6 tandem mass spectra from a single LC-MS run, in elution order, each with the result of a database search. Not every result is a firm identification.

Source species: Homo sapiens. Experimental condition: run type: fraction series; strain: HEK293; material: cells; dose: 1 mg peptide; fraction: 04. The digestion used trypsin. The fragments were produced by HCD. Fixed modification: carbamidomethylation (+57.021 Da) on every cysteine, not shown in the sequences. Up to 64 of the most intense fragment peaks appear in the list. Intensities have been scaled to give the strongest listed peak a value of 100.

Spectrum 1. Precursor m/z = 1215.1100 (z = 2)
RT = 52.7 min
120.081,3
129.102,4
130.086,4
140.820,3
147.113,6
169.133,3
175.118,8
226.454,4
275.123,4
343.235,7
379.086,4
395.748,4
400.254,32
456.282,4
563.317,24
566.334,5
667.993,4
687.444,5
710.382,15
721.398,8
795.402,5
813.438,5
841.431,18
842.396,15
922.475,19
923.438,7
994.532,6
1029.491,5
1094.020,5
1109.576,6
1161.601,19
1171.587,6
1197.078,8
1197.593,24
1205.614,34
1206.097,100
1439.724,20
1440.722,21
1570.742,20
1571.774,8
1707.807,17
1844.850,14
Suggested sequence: QLTLQHHMGSADLNATFYGPVK isolated at M+1 (prob. 0.90)
Measured neutral mass: 2428.205 Da (M+1 peak)
Assignments:
120.081,3 = imm(F)
129.102,4 = y1-18
130.086,4 = y1-17
140.820,3 = ?
147.113,6 = y1
169.133,3 = ?
175.118,8 = ?
226.454,4 = ?
275.123,4 = internal HH
343.235,7 = y3
379.086,4 = ?
395.748,4 = ?
400.254,32 = y4
456.282,4 = b4
563.317,24 = y5
566.334,5 = b5-18
667.993,4 = ?
687.444,5 = ?
710.382,15 = y6
721.398,8 = b6
795.402,5 = ?
813.438,5 = ?
841.431,18 = b7-17
842.396,15 = ?
922.475,19 = ?
923.438,7 = ?
994.532,6 = ?
1029.491,5 = b9-17
1094.020,5 = y20^2
1109.576,6 = ?
1161.601,19 = ?
1171.587,6 = ?
1197.078,8 = ?
1197.593,24 = ?
1205.614,34 = precursor-18^2
1206.097,100 = precursor-17^2
1439.724,20 = y14
1440.722,21 = y14 iso1
1570.742,20 = y15
1571.774,8 = ?
1707.807,17 = y16
1844.850,14 = y17

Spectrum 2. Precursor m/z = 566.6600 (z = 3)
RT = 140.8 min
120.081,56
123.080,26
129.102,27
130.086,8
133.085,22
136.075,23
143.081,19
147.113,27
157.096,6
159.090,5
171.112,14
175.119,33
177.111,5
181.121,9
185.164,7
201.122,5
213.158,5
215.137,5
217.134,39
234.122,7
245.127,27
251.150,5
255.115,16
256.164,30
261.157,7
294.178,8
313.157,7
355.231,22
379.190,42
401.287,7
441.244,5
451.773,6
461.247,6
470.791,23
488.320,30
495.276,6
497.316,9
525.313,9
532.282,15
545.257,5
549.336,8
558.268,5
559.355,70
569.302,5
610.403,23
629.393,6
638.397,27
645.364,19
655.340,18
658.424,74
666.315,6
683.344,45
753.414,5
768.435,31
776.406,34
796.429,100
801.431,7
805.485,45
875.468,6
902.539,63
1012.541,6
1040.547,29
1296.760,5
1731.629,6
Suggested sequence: [Carbamyl]-DLRPSALPFVASLIR (prob. 0.99)
Measured neutral mass: 1696.958 Da
Assignments:
120.081,56 = imm(F)
123.080,26 = ?
129.102,27 = ?
130.086,8 = ?
133.085,22 = ?
136.075,23 = ?
143.081,19 = ?
147.113,27 = ?
157.096,6 = ?
159.090,5 = ?
171.112,14 = internal VA
175.119,33 = y1
177.111,5 = ?
181.121,9 = ?
185.164,7 = ?
201.122,5 = internal SL
213.158,5 = ?
215.137,5 = ?
217.134,39 = internal PF-28
234.122,7 = ?
245.127,27 = internal PF
251.150,5 = ?
255.115,16 = ?
256.164,30 = ?
261.157,7 = ?
294.178,8 = ?
313.157,7 = ?
355.231,22 = ?
379.190,42 = ?
401.287,7 = y3
441.244,5 = ?
451.773,6 = y8^2
461.247,6 = ?
470.791,23 = ?
488.320,30 = y4
495.276,6 = ?
497.316,9 = ?
525.313,9 = ?
532.282,15 = ?
545.257,5 = ?
549.336,8 = ?
558.268,5 = ?
559.355,70 = y5
569.302,5 = ?
610.403,23 = ?
629.393,6 = ?
638.397,27 = ?
645.364,19 = ?
655.340,18 = ?
658.424,74 = y6
666.315,6 = b6-17
683.344,45 = b6
753.414,5 = ?
768.435,31 = a7
776.406,34 = ?
796.429,100 = b7
801.431,7 = ?
805.485,45 = y7
875.468,6 = b8-18
902.539,63 = y8
1012.541,6 = ?
1040.547,29 = b9
1296.760,5 = ?
1731.629,6 = ?

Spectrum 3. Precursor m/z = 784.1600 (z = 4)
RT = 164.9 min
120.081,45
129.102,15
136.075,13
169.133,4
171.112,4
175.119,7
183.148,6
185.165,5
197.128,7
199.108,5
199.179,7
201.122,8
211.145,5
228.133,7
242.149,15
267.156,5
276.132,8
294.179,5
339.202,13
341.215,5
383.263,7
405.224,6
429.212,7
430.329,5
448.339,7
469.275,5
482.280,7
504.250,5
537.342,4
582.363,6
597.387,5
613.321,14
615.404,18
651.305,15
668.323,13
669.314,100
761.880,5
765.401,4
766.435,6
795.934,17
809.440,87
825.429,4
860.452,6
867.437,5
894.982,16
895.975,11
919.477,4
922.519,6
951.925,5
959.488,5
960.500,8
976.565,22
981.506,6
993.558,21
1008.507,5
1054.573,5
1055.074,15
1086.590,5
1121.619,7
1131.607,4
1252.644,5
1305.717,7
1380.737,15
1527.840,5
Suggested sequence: LLQNILDAGFQ[Deamidated]MPTPIQMQAIPVMLHGR (prob. 0.75); LLQNILDAGFQMPTPIQMQAIPVMLHGR isolated at M+1 (prob. 0.15)
Deamidation and a 13C precursor both add about 1 Da.
Measured neutral mass: 3132.611 Da
Assignments (top candidate):
120.081,45 = imm(F)
129.102,15 = ?
136.075,13 = ?
169.133,4 = ?
171.112,4 = ?
175.119,7 = y1
183.148,6 = ?
185.165,5 = ?
197.128,7 = ?
199.108,5 = ?
199.179,7 = a2
201.122,8 = ?
211.145,5 = ?
228.133,7 = ?
242.149,15 = ?
267.156,5 = ?
276.132,8 = internal AGF
294.179,5 = ?
339.202,13 = internal PIQ
341.215,5 = internal NIL
383.263,7 = ?
405.224,6 = y7^2
429.212,7 = ?
430.329,5 = ?
448.339,7 = ?
469.275,5 = b4
482.280,7 = y4
504.250,5 = ?
537.342,4 = ?
582.363,6 = b5
597.387,5 = ?
613.321,14 = y5
615.404,18 = ?
651.305,15 = ?
668.323,13 = ?
669.314,100 = ?
761.880,5 = ?
765.401,4 = ?
766.435,6 = ?
795.934,17 = y14^2
809.440,87 = y7
825.429,4 = ?
860.452,6 = ?
867.437,5 = ?
894.982,16 = y16^2
895.975,11 = ?
919.477,4 = ?
922.519,6 = y8
951.925,5 = ?
959.488,5 = ?
960.500,8 = y17^2
976.565,22 = ?
981.506,6 = ?
993.558,21 = y9
1008.507,5 = ?
1054.573,5 = ?
1055.074,15 = ?
1086.590,5 = ?
1121.619,7 = y10
1131.607,4 = ?
1252.644,5 = y11
1305.717,7 = ?
1380.737,15 = y12
1527.840,5 = ?

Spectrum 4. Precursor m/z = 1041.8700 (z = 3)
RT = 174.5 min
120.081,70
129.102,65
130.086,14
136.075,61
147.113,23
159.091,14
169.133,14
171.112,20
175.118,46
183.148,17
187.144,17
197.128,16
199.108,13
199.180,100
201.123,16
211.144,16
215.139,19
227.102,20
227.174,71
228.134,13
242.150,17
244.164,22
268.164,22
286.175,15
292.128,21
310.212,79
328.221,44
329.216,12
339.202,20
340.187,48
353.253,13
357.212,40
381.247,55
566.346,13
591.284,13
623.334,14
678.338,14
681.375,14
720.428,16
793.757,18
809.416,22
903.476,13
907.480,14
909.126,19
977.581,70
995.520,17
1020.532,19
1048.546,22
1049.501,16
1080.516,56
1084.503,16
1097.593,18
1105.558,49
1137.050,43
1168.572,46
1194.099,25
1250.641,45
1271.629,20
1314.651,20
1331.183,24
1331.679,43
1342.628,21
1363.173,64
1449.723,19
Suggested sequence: LLTAPELILDQWFQLSSSGPNSRLYM[Oxidation]K (prob. 0.90)
Measured neutral mass: 3122.588 Da
Assignments:
120.081,70 = imm(F)
129.102,65 = y1-18
130.086,14 = y1-17
136.075,61 = imm(Y)
147.113,23 = y1
159.091,14 = imm(W)
169.133,14 = ?
171.112,20 = ?
175.118,46 = ?
183.148,17 = ?
187.144,17 = internal LT-28
197.128,16 = internal LT-18
199.108,13 = internal PE-28
199.180,100 = a2
201.123,16 = internal LS
211.144,16 = ?
215.139,19 = internal LT
227.102,20 = internal PE
227.174,71 = b2
228.134,13 = ?
242.150,17 = internal QL
244.164,22 = ?
268.164,22 = internal LTA-18
286.175,15 = internal LTA
292.128,21 = ?
310.212,79 = b3-18
328.221,44 = b3
329.216,12 = ?
339.202,20 = ?
340.187,48 = internal PEL
353.253,13 = ?
357.212,40 = ?
381.247,55 = b4-18
566.346,13 = ?
591.284,13 = ?
623.334,14 = ?
678.338,14 = ?
681.375,14 = internal PELILD
720.428,16 = b7-18
793.757,18 = ?
809.416,22 = ?
903.476,13 = ?
907.480,14 = ?
909.126,19 = ?
977.581,70 = ?
995.520,17 = ?
1020.532,19 = ?
1048.546,22 = ?
1049.501,16 = ?
1080.516,56 = y18^2
1084.503,16 = ?
1097.593,18 = ?
1105.558,49 = ?
1137.050,43 = y19^2
1168.572,46 = y10
1194.099,25 = ?
1250.641,45 = ?
1271.629,20 = ?
1314.651,20 = y22^2
1331.183,24 = y23-64^2
1331.679,43 = y23-64^2 iso1
1342.628,21 = y12
1363.173,64 = y23^2
1449.723,19 = ?

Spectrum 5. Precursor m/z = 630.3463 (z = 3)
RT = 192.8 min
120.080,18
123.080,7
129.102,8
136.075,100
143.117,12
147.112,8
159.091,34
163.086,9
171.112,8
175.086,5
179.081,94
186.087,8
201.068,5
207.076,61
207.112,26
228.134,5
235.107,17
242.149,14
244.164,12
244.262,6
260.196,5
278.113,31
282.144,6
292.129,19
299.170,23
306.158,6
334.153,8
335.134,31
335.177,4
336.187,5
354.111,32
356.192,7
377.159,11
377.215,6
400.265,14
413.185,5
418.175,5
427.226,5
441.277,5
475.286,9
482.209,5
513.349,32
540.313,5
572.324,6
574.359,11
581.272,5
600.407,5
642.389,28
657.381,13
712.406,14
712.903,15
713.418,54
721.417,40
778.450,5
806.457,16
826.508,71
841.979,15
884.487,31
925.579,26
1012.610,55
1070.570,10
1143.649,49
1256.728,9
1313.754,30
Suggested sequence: [Carbamyl]-YAGLQGLMSVLAEIRPK (prob. 0.99)
Measured neutral mass: 1888.017 Da
Assignments:
120.080,18 = ?
123.080,7 = ?
129.102,8 = y1-18
136.075,100 = imm(Y)
143.117,12 = internal GL-28
147.112,8 = y1
159.091,34 = ?
163.086,9 = ?
171.112,8 = internal GL
175.086,5 = ?
179.081,94 = a1
186.087,8 = internal QG
201.068,5 = ?
207.076,61 = b1
207.112,26 = ?
228.134,5 = ?
235.107,17 = ?
242.149,14 = internal LQ
244.164,12 = y2
244.262,6 = ?
260.196,5 = ?
278.113,31 = b2
282.144,6 = ?
292.129,19 = ?
299.170,23 = internal GLQ
306.158,6 = ?
334.153,8 = ?
335.134,31 = b3
335.177,4 = ?
336.187,5 = ?
354.111,32 = ?
356.192,7 = internal GLQG
377.159,11 = ?
377.215,6 = ?
400.265,14 = y3
413.185,5 = ?
418.175,5 = ?
427.226,5 = ?
441.277,5 = ?
475.286,9 = ?
482.209,5 = ?
513.349,32 = y4
540.313,5 = ?
572.324,6 = y10^2
574.359,11 = ?
581.272,5 = ?
600.407,5 = ?
642.389,28 = y5
657.381,13 = y12^2
712.406,14 = y13-18^2
712.903,15 = y13-17^2
713.418,54 = ?
721.417,40 = y13^2
778.450,5 = ?
806.457,16 = y15^2
826.508,71 = y7
841.979,15 = y16^2
884.487,31 = ?
925.579,26 = y8
1012.610,55 = y9
1070.570,10 = ?
1143.649,49 = y10
1256.728,9 = y11
1313.754,30 = y12

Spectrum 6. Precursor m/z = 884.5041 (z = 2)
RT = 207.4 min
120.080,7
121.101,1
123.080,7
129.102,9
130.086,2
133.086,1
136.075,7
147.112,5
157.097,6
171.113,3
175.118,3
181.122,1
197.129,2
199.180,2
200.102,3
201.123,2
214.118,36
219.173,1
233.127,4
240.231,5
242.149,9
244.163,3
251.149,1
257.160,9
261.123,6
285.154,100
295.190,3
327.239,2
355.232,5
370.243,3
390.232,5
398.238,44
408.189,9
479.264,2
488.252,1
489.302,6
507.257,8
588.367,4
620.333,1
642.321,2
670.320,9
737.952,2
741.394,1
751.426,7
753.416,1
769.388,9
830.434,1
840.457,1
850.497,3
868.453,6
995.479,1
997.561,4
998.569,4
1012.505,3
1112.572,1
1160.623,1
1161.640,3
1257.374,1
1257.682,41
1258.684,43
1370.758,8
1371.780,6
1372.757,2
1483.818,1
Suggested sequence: [Carbamyl]-IGALLPYFVYVVSGVK (prob. 0.99)
Measured neutral mass: 1766.994 Da
Assignments:
120.080,7 = imm(F)
121.101,1 = ?
123.080,7 = ?
129.102,9 = a1
130.086,2 = y1-17
133.086,1 = ?
136.075,7 = imm(Y)
147.112,5 = y1
157.097,6 = b1
171.113,3 = ?
175.118,3 = ?
181.122,1 = ?
197.129,2 = ?
199.180,2 = ?
200.102,3 = ?
201.123,2 = ?
214.118,36 = b2
219.173,1 = ?
233.127,4 = internal PY-28
240.231,5 = ?
242.149,9 = internal GAL
244.163,3 = ?
251.149,1 = ?
257.160,9 = a3
261.123,6 = internal PY
285.154,100 = b3
295.190,3 = ?
327.239,2 = ?
355.232,5 = internal GALL
370.243,3 = a4
390.232,5 = y4
398.238,44 = b4
408.189,9 = internal PYF
479.264,2 = ?
488.252,1 = ?
489.302,6 = y5
507.257,8 = internal PYFV
588.367,4 = y6
620.333,1 = y11-18^2
642.321,2 = ?
670.320,9 = internal PYFVY
737.952,2 = ?
741.394,1 = ?
751.426,7 = y7
753.416,1 = b7-18
769.388,9 = internal PYFVYV
830.434,1 = ?
840.457,1 = ?
850.497,3 = y8
868.453,6 = ?
995.479,1 = ?
997.561,4 = y9
998.569,4 = y9 iso1
1012.505,3 = ?
1112.572,1 = ?
1160.623,1 = y10
1161.640,3 = ?
1257.374,1 = ?
1257.682,41 = y11
1258.684,43 = y11 iso1
1370.758,8 = y12
1371.780,6 = ?
1372.757,2 = ?
1483.818,1 = ?